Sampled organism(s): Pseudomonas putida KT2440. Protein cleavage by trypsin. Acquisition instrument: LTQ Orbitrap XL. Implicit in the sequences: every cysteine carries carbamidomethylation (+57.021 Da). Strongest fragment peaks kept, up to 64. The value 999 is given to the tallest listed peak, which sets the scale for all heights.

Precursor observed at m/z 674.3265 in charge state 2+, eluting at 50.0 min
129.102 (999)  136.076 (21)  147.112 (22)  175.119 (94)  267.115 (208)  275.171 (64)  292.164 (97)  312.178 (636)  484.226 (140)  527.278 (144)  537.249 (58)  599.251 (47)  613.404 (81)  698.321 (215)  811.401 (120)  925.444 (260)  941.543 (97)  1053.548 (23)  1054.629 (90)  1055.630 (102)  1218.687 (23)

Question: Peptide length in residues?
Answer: Residue count: 11.

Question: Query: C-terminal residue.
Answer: Arginine, written R.

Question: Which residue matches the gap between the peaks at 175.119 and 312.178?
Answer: The residue mass of histidine (H) is 137.059, which matches the gap of 137.059.

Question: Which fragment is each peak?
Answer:
y1 +R: 175.119
y2 +H: 312.178
y4 +GD: 484.226
y5 +D: 599.251
y6 +V: 698.321
y7 +I: 811.401
y8 +N: 925.444
y9 +K: 1053.548
y9^2: 527.278
b4: 537.249
a2: 267.115
int. YK: 292.164
imm Y: 136.076

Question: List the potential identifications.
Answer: MYKNIVDGDHR
P(correct): 99%

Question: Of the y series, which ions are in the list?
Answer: y1, y2, y4, y5, y6, y7, y8 and y9.